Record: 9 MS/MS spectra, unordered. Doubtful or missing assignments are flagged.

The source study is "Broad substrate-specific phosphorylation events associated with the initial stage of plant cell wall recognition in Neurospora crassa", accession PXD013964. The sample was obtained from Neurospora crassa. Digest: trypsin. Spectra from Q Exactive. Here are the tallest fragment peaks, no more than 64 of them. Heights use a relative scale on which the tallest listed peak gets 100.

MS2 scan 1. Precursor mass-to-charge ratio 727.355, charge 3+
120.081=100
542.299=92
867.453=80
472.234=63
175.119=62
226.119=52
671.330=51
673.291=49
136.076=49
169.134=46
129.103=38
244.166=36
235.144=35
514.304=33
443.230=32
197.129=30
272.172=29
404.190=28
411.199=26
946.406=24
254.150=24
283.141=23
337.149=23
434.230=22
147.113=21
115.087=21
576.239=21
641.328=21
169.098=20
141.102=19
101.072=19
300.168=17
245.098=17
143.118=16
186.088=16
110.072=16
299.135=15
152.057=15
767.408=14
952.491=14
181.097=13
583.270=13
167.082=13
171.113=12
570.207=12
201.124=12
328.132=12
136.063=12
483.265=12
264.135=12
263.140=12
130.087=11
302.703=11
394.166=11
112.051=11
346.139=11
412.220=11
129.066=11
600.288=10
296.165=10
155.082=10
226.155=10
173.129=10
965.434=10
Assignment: AVGINSTSGAPTREPTERT(+79.97)R
How sure: very low, 15%
Not ruled out: AVGINSTSGAPTREPT(+79.97)ERTR [very low, 10%]; AVGINS(+79.97)TSGAPTREPTERTR [very low, 10%]; AVGINSTS(+79.97)GAPTREPTERTR [very low, 10%]
Annotation (top candidate):
120.081=100 "?"
542.299=92 "b6"
867.453=80 "?"
472.234=63 "?"
175.119=62 "y1"
226.119=52 "?"
671.330=51 "b14++"
673.291=49 "?"
136.076=49 "?"
169.134=46 "?"
129.103=38 "?"
244.166=36 "?"
235.144=35 "?"
514.304=33 "?"
443.230=32 "?"
197.129=30 "?"
272.172=29 "?"
404.190=28 "?"
411.199=26 "?"
946.406=24 "?"
254.150=24 "?"
283.141=23 "?"
337.149=23 "?"
434.230=22 "?"
147.113=21 "?"
115.087=21 "?"
576.239=21 "?"
641.328=21 "?"
169.098=20 "?"
141.102=19 "?"
101.072=19 "?"
300.168=17 "?"
245.098=17 "?"
143.118=16 "a2"
186.088=16 "?"
110.072=16 "?"
299.135=15 "?"
152.057=15 "?"
767.408=14 "?"
952.491=14 "?"
181.097=13 "?"
583.270=13 "?"
167.082=13 "?"
171.113=12 "b2"
570.207=12 "?"
201.124=12 "?"
328.132=12 "?"
136.063=12 "?"
483.265=12 "?"
264.135=12 "?"
263.140=12 "?"
130.087=11 "?"
302.703=11 "?"
394.166=11 "?"
112.051=11 "?"
346.139=11 "?"
412.220=11 "?"
129.066=11 "?"
600.288=10 "?"
296.165=10 "?"
155.082=10 "?"
226.155=10 "?"
173.129=10 "?"
965.434=10 "?"

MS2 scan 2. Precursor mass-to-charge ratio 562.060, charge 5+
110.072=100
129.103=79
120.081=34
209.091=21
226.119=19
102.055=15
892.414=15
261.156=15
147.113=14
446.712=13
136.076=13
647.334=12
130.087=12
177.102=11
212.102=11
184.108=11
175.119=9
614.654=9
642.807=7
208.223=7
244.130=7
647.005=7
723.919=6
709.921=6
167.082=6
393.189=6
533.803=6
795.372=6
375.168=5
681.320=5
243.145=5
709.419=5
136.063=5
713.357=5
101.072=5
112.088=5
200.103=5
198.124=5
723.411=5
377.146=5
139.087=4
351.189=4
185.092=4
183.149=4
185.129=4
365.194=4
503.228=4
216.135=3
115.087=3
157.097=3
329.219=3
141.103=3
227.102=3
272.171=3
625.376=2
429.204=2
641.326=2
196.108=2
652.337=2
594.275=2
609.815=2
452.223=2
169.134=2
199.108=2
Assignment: NKGS(+79.97)TESLRPKDEPSAHPNYQENK
How sure: very low, 35%
Not ruled out: NKGSTES(+79.97)LRPKDEPSAHPNYQENK [very low, 30%]; NKGST(+79.97)ESLRPKDEPSAHPNYQENK [very low, 20%]
Annotation (top candidate):
110.072=100 "Imm-H"
129.103=79 "y1-H2O"
120.081=34 "?"
209.091=21 "?"
226.119=19 "b2-NH3"
102.055=15 "Imm-E"
892.414=15 "y7"
261.156=15 "y2"
147.113=14 "y1"
446.712=13 "y7++"
136.076=13 "Imm-Y"
647.334=12 "?"
130.087=12 "y1-NH3"
177.102=11 "?"
212.102=11 "?"
184.108=11 "?"
175.119=9 "?"
614.654=9 "?"
642.807=7 "y11++"
208.223=7 "?"
244.130=7 "y2-NH3"
647.005=7 "?"
723.919=6 "?"
709.921=6 "?"
167.082=6 "?"
393.189=6 "int(PSAH)"
533.803=6 "?"
795.372=6 "y6"
375.168=5 "int(PNY)"
681.320=5 "y5"
243.145=5 "b2"
709.419=5 "?"
136.063=5 "?"
713.357=5 "?"
101.072=5 "Imm-Q"
112.088=5 "Imm-R-NH3"
200.103=5 "?"
198.124=5 "?"
723.411=5 "?"
377.146=5 "?"
139.087=4 "?"
351.189=4 "?"
185.092=4 "?"
183.149=4 "?"
185.129=4 "?"
365.194=4 "?"
503.228=4 "int(PNYQ)"
216.135=3 "?"
115.087=3 "?"
157.097=3 "?"
329.219=3 "?"
141.103=3 "?"
227.102=3 "?"
272.171=3 "a3"
625.376=2 "?"
429.204=2 "?"
641.326=2 "?"
196.108=2 "?"
652.337=2 "?"
594.275=2 "y10++"
609.815=2 "?"
452.223=2 "?"
169.134=2 "?"
199.108=2 "?"

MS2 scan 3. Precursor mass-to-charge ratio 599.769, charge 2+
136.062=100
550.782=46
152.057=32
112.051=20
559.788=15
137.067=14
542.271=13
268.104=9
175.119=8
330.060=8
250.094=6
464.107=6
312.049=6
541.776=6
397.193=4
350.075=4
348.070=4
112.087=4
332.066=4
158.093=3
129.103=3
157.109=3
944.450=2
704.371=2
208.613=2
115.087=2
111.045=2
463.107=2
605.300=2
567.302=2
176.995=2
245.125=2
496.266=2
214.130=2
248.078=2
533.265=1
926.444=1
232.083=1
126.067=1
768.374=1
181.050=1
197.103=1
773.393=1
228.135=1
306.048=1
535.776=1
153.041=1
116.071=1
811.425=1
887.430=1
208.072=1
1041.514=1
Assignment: RGNS(+79.97)VASNASR
How sure: high, 99%
Annotation:
136.062=100 "?"
550.782=46 "prec-H3PO4++"
152.057=32 "?"
112.051=20 "?"
559.788=15 "?"
137.067=14 "?"
542.271=13 "?"
268.104=9 "?"
175.119=8 "y1"
330.060=8 "?"
250.094=6 "?"
464.107=6 "?"
312.049=6 "?"
541.776=6 "?"
397.193=4 "b4-H3PO4"
350.075=4 "?"
348.070=4 "?"
112.087=4 "Imm-R-NH3"
332.066=4 "?"
158.093=3 "y1-NH3"
129.103=3 "?"
157.109=3 "y1-H2O"
944.450=2 "y10-H3PO4"
704.371=2 "y7"
208.613=2 "?"
115.087=2 "?"
111.045=2 "?"
463.107=2 "?"
605.300=2 "y6"
567.302=2 "b6-H3PO4"
176.995=2 "?"
245.125=2 "y2-NH3"
496.266=2 "b5-H3PO4"
214.130=2 "b2"
248.078=2 "?"
533.265=1 "?"
926.444=1 "b10-H3PO4"
232.083=1 "?"
126.067=1 "?"
768.374=1 "b8-H3PO4"
181.050=1 "?"
197.103=1 "b2-NH3"
773.393=1 "y8-H3PO4"
228.135=1 "?"
306.048=1 "?"
535.776=1 "?"
153.041=1 "?"
116.071=1 "?"
811.425=1 "?"
887.430=1 "y9-H3PO4"
208.072=1 "?"
1041.514=1 "?"

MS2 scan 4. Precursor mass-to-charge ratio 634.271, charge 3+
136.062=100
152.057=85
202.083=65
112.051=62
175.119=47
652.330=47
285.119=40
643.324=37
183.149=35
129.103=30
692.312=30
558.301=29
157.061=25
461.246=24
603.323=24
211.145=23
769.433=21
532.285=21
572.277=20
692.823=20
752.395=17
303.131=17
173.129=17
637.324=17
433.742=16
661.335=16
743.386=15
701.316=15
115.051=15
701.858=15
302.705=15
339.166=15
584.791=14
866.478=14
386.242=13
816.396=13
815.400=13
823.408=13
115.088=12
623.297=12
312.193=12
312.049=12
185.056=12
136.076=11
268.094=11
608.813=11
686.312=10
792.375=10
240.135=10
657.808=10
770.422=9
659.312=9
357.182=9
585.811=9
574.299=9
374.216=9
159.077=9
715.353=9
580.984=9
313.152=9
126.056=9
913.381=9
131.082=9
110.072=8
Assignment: SNTVSS(+79.97)VRS(+79.97)GYAASAQR
How sure: fairly high, 85%
Not ruled out: SNTVS(+79.97)SVRS(+79.97)GYAASAQR [very low, 5%]
Annotation (top candidate):
136.062=100 "?"
152.057=85 "?"
202.083=65 "b2"
112.051=62 "?"
175.119=47 "y1"
652.330=47 "?"
285.119=40 "b3-H2O"
643.324=37 "?"
183.149=35 "?"
129.103=30 "?"
692.312=30 "?"
558.301=29 "?"
157.061=25 "?"
461.246=24 "y4"
603.323=24 "y6"
211.145=23 "?"
769.433=21 "?"
532.285=21 "y5"
572.277=20 "?"
692.823=20 "?"
752.395=17 "?"
303.131=17 "b3"
173.129=17 "?"
637.324=17 "?"
433.742=16 "?"
661.335=16 "?"
743.386=15 "?"
701.316=15 "y13-H3PO4++"
115.051=15 "?"
701.858=15 "?"
302.705=15 "?"
339.166=15 "?"
584.791=14 "?"
866.478=14 "?"
386.242=13 "?"
816.396=13 "?"
815.400=13 "?"
823.408=13 "y8"
115.088=12 "?"
623.297=12 "y11++"
312.193=12 "?"
312.049=12 "?"
185.056=12 "b2-NH3"
136.076=11 "Imm-Y"
268.094=11 "?"
608.813=11 "?"
686.312=10 "?"
792.375=10 "?"
240.135=10 "?"
657.808=10 "y12-H3PO4++"
770.422=9 "?"
659.312=9 "?"
357.182=9 "?"
585.811=9 "?"
574.299=9 "y11-H3PO4++"
374.216=9 "y3"
159.077=9 "?"
715.353=9 "?"
580.984=9 "?"
313.152=9 "?"
126.056=9 "?"
913.381=9 "?"
131.082=9 "?"
110.072=8 "?"

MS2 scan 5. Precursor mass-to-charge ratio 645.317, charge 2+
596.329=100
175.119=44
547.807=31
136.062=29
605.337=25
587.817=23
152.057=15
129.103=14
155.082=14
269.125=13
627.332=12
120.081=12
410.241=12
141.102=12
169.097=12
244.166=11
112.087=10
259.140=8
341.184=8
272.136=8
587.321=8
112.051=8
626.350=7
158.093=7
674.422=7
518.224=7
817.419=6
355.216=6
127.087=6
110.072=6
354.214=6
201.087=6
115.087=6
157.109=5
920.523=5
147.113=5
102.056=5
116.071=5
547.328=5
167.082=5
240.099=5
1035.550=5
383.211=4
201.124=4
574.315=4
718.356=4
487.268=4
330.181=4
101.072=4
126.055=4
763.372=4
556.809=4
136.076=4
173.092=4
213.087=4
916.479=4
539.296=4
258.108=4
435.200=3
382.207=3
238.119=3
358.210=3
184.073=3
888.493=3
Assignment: RDYT(+79.97)SLVVTR
How sure: fairly high, 90%
Not ruled out: RDYTS(+79.97)LVVTR [very low, 5%]
Annotation (top candidate):
596.329=100 "prec-H3PO4++"
175.119=44 "y1"
547.807=31 "?"
136.062=29 "?"
605.337=25 "?"
587.817=23 "?"
152.057=15 "?"
129.103=14 "?"
155.082=14 "?"
269.125=13 "?"
627.332=12 "?"
120.081=12 "?"
410.241=12 "?"
141.102=12 "?"
169.097=12 "?"
244.166=11 "?"
112.087=10 "Imm-R-NH3"
259.140=8 "y2-NH3"
341.184=8 "?"
272.136=8 "b2"
587.321=8 "?"
112.051=8 "?"
626.350=7 "?"
158.093=7 "y1-NH3"
674.422=7 "y6"
518.224=7 "?"
817.419=6 "b7-H3PO4"
355.216=6 "?"
127.087=6 "?"
110.072=6 "?"
354.214=6 "?"
201.087=6 "?"
115.087=6 "?"
157.109=5 "y1-H2O"
920.523=5 "y8-H3PO4"
147.113=5 "?"
102.056=5 "?"
116.071=5 "?"
547.328=5 "?"
167.082=5 "?"
240.099=5 "?"
1035.550=5 "y9-H3PO4"
383.211=4 "?"
201.124=4 "?"
574.315=4 "?"
718.356=4 "b6-H3PO4"
487.268=4 "?"
330.181=4 "?"
101.072=4 "?"
126.055=4 "?"
763.372=4 "?"
556.809=4 "?"
136.076=4 "Imm-Y"
173.092=4 "?"
213.087=4 "?"
916.479=4 "b8-H3PO4"
539.296=4 "?"
258.108=4 "?"
435.200=3 "b3"
382.207=3 "?"
238.119=3 "?"
358.210=3 "y3-NH3"
184.073=3 "?"
888.493=3 "?"

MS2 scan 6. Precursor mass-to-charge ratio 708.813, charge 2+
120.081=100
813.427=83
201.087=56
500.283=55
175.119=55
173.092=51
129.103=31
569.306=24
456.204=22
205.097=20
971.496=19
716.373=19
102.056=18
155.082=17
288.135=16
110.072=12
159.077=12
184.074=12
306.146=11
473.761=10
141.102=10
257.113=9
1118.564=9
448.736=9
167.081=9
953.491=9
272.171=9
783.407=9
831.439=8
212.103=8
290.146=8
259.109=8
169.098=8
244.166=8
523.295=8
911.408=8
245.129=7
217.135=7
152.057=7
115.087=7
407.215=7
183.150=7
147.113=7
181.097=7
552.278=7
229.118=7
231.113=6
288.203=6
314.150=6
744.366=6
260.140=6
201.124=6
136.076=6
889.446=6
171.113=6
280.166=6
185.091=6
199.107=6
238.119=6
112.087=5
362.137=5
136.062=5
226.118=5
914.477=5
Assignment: AEFGTPFS(+79.97)PLDR
How sure: high, 99%
Annotation:
120.081=100 "Imm-F"
813.427=83 "y7-H3PO4"
201.087=56 "b2"
500.283=55 "y4"
175.119=55 "y1"
173.092=51 "a2"
129.103=31 "?"
569.306=24 "y5-H3PO4"
456.204=22 "y7++"
205.097=20 "int(FG)"
971.496=19 "y9-H3PO4"
716.373=19 "y6-H3PO4"
102.056=18 "Imm-E"
155.082=17 "?"
288.135=16 "int(FGT-H2O)"
110.072=12 "?"
159.077=12 "int(GT)"
184.074=12 "?"
306.146=11 "int(FGT)"
473.761=10 "?"
141.102=10 "?"
257.113=9 "?"
1118.564=9 "y10-H3PO4"
448.736=9 "?"
167.081=9 "?"
953.491=9 "?"
272.171=9 "?"
783.407=9 "?"
831.439=8 "?"
212.103=8 "?"
290.146=8 "y2"
259.109=8 "?"
169.098=8 "?"
244.166=8 "?"
523.295=8 "?"
911.408=8 "y7"
245.129=7 "int(PF)"
217.135=7 "int(PF-CO)"
152.057=7 "?"
115.087=7 "?"
407.215=7 "y7-H3PO4++"
183.150=7 "?"
147.113=7 "?"
181.097=7 "int(TP-H2O)"
552.278=7 "?"
229.118=7 "int(LD)"
231.113=6 "?"
288.203=6 "?"
314.150=6 "?"
744.366=6 "?"
260.140=6 "?"
201.124=6 "int(LD-CO)"
136.076=6 "?"
889.446=6 "?"
171.113=6 "int(TP-CO)"
280.166=6 "?"
185.091=6 "?"
199.107=6 "int(TP)"
238.119=6 "?"
112.087=5 "Imm-R-NH3"
362.137=5 "?"
136.062=5 "?"
226.118=5 "?"
914.477=5 "y8-H3PO4"

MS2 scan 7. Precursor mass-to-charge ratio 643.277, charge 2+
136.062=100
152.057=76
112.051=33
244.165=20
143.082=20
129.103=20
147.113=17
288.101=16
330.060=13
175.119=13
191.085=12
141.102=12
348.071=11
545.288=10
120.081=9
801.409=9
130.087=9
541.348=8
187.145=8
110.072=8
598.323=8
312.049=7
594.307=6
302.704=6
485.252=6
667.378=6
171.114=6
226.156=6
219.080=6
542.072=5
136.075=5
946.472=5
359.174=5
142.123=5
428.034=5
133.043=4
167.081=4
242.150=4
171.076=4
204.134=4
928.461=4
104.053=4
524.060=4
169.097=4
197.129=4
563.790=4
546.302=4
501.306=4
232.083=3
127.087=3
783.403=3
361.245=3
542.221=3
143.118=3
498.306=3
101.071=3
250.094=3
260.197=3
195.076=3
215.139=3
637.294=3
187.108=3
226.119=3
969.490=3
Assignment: SMS(+79.97)VSSEHTIK
How sure: fairly high, 95%
Annotation:
136.062=100 "?"
152.057=76 "?"
112.051=33 "?"
244.165=20 "?"
143.082=20 "?"
129.103=20 "y1-H2O"
147.113=17 "y1"
288.101=16 "b3-H3PO4"
330.060=13 "?"
175.119=13 "?"
191.085=12 "a2"
141.102=12 "?"
348.071=11 "?"
545.288=10 "?"
120.081=9 "?"
801.409=9 "y7"
130.087=9 "y1-NH3"
541.348=8 "?"
187.145=8 "?"
110.072=8 "Imm-H"
598.323=8 "?"
312.049=7 "?"
594.307=6 "?"
302.704=6 "?"
485.252=6 "y9-H3PO4++"
667.378=6 "?"
171.114=6 "?"
226.156=6 "?"
219.080=6 "b2"
542.072=5 "?"
136.075=5 "?"
946.472=5 "?"
359.174=5 "?"
142.123=5 "?"
428.034=5 "?"
133.043=4 "?"
167.081=4 "?"
242.150=4 "?"
171.076=4 "?"
204.134=4 "?"
928.461=4 "?"
104.053=4 "Imm-M"
524.060=4 "?"
169.097=4 "?"
197.129=4 "?"
563.790=4 "?"
546.302=4 "?"
501.306=4 "?"
232.083=3 "?"
127.087=3 "?"
783.403=3 "y7-H2O"
361.245=3 "y3"
542.221=3 "?"
143.118=3 "?"
498.306=3 "y4"
101.071=3 "?"
250.094=3 "?"
260.197=3 "y2"
195.076=3 "?"
215.139=3 "?"
637.294=3 "?"
187.108=3 "?"
226.119=3 "?"
969.490=3 "?"

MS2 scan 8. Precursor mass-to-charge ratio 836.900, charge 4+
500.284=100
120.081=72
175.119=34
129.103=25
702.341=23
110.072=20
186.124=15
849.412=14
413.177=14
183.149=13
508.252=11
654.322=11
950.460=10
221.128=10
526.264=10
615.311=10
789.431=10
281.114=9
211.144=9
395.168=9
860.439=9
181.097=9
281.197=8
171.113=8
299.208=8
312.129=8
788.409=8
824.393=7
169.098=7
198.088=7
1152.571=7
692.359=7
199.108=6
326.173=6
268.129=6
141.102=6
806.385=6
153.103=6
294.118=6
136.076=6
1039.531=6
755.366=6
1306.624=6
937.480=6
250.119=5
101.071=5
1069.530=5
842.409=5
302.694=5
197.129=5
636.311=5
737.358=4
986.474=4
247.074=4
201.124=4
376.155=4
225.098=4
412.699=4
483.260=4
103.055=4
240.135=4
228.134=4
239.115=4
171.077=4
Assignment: SSHTIQTSINT(+79.97)PPGLSHSLPTSATFSDPLDR
How sure: low, 55%
Not ruled out: SSHTIQTSINTPPGLSHS(+79.97)LPTSATFSDPLDR [very low, 25%]; SSHTIQTSINTPPGLS(+79.97)HSLPTSATFSDPLDR [very low, 10%]
Annotation (top candidate):
500.284=100 "y4"
120.081=72 "Imm-F"
175.119=34 "y1"
129.103=25 "?"
702.341=23 "y6"
110.072=20 "Imm-H"
186.124=15 "?"
849.412=14 "y7"
413.177=14 "b4"
183.149=13 "int(LP-CO)"
508.252=11 "b5-H2O"
654.322=11 "b6"
950.460=10 "y8"
221.128=10 "?"
526.264=10 "b5"
615.311=10 "y5"
789.431=10 "?"
281.114=9 "?"
211.144=9 "int(LP)"
395.168=9 "b4-H2O"
860.439=9 "?"
181.097=9 "int(PT-H2O)"
281.197=8 "?"
171.113=8 "int(GL)"
299.208=8 "?"
312.129=8 "b3"
788.409=8 "?"
824.393=7 "b8-H2O"
169.098=7 "?"
198.088=7 "b4-H2O++"
1152.571=7 "b11-H3PO4"
692.359=7 "?"
199.108=6 "int(PT)"
326.173=6 "int(DPL)"
268.129=6 "?"
141.102=6 "?"
806.385=6 "?"
153.103=6 "?"
294.118=6 "b3-H2O"
136.076=6 "?"
1039.531=6 "?"
755.366=6 "b7"
1306.624=6 "y12"
937.480=6 "b9-H2O"
250.119=5 "?"
101.071=5 "Imm-Q"
1069.530=5 "b10"
842.409=5 "b8"
302.694=5 "?"
197.129=5 "?"
636.311=5 "b6-H2O"
737.358=4 "b7-H2O"
986.474=4 "?"
247.074=4 "?"
201.124=4 "int(SI)"
376.155=4 "?"
225.098=4 "int(SH)"
412.699=4 "b8-H2O++"
483.260=4 "y4-NH3"
103.055=4 "?"
240.135=4 "?"
228.134=4 "int(IN)"
239.115=4 "int(HT)"
171.077=4 "?"

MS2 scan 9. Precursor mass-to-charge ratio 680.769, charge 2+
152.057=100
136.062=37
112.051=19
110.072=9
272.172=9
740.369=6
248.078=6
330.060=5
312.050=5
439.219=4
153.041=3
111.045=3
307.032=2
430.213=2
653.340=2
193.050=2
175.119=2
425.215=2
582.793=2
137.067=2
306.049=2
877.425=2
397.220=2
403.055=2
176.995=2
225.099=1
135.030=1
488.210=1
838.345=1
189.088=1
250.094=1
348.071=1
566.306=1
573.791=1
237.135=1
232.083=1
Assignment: TSVHS(+79.97)SGSVS(+79.97)PR
How sure: low, 50%
Not ruled out: TSVHSS(+79.97)GSVS(+79.97)PR [very low, 10%]; TSVHS(+79.97)SGS(+79.97)VSPR [very low, 10%]; TSVHS(+79.97)S(+79.97)GSVSPR [very low, 10%]
Annotation (top candidate):
152.057=100 "?"
136.062=37 "?"
112.051=19 "?"
110.072=9 "Imm-H"
272.172=9 "y2"
740.369=6 "?"
248.078=6 "?"
330.060=5 "?"
312.050=5 "?"
439.219=4 "?"
153.041=3 "?"
111.045=3 "?"
307.032=2 "?"
430.213=2 "?"
653.340=2 "?"
193.050=2 "?"
175.119=2 "y1"
425.215=2 "b4"
582.793=2 "?"
137.067=2 "?"
306.049=2 "?"
877.425=2 "?"
397.220=2 "a4"
403.055=2 "?"
176.995=2 "?"
225.099=1 "?"
135.030=1 "?"
488.210=1 "y9-H3PO4++"
838.345=1 "y8-H3PO4"
189.088=1 "b2"
250.094=1 "?"
348.071=1 "?"
566.306=1 "?"
573.791=1 "?"
237.135=1 "?"
232.083=1 "?"